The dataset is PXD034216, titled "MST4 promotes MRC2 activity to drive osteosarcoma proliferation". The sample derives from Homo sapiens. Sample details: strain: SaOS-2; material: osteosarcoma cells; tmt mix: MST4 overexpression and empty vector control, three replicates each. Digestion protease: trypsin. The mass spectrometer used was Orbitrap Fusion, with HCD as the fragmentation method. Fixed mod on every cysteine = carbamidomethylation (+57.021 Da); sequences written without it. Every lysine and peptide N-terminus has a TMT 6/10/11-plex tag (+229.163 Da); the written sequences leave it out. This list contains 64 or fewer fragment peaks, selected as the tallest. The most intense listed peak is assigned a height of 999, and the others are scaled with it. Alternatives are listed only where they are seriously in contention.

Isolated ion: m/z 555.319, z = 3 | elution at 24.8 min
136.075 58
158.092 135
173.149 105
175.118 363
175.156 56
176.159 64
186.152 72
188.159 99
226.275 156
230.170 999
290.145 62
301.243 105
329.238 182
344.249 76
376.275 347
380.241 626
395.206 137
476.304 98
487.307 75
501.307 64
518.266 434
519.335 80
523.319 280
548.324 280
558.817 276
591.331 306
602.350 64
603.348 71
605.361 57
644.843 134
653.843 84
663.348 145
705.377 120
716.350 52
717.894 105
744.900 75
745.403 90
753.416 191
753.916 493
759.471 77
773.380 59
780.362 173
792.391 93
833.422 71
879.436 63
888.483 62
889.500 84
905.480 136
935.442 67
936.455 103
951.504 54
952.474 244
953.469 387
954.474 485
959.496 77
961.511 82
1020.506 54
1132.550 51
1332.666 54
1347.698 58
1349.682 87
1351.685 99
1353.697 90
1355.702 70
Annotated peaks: intact tag = 230.17, y1 = 376.28, b3(2+) = 380.24, b5(2+) = 501.31, y3 = 548.32, b6(2+) = 558.82, b8(2+) = 644.84, y4 = 663.35, b3 = 759.47, y5 = 792.39, y6 = 905.48, y7 = 1020.51
Candidate: GKDIEDGDK (0.99)
Formula: C63[13C]12H125N14[15N]3O24
Monoisotopic mass: 1662.9397 Da
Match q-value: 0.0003
Protein: Cullin-4B (CUL4B, Q13620)
Position in protein: 799-807
Neutral mass: 1662.935 Da